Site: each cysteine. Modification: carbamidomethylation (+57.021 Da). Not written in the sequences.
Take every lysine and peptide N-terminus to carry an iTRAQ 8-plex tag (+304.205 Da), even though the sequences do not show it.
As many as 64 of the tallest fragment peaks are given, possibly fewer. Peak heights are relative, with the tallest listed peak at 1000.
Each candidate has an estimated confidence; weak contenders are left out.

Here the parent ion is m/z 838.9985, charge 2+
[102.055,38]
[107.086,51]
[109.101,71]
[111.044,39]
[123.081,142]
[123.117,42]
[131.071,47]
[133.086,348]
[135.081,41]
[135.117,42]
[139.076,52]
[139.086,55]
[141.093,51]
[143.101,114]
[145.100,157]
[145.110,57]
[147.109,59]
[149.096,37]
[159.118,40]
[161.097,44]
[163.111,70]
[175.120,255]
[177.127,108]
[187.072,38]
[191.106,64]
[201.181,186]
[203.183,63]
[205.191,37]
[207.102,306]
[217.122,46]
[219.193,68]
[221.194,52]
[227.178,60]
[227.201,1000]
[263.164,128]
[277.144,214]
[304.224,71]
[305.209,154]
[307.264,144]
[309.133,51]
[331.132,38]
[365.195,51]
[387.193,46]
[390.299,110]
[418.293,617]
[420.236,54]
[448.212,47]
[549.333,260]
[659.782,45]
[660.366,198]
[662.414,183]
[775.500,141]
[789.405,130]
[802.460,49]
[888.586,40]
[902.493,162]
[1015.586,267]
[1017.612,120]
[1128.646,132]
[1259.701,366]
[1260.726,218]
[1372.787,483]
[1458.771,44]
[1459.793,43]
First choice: LMLLLEVISGER - 99%
Modifications: only the fixed ones
Molecular formula: C68[13C]7H133N18[15N]O21S
Calculated mass: 1675.9849 Da
Intensity explained: 38%
Cleavages seen: 8 of 11
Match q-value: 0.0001
Neutral mass: 1675.982 Da
Peak labels:
y1: 175.120
y4: 448.212
y6: 660.366
y7: 789.405
y8: 902.493
y9: 1015.586
y10: 1128.646
y11: 1259.701
b1: 418.293
b2: 549.333
b3: 662.414
b4: 775.500
b5: 888.586
b6: 1017.612
a1: 390.299
E immonium: 102.055
cleaved tag: 305.209

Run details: Sample from Homo sapiens. Tissue ground in liquid nitrogen, extracted in SDS/DTT/Tris buffer at 95 °C with sonication, tryptic digestion, iTRAQ labelling, LC-MS/MS on a Q Exactive. Recorded for this sample: material: uterosacral ligament connective tissue. Enzymatic digestion was performed using trypsin. Spectra from Q Exactive.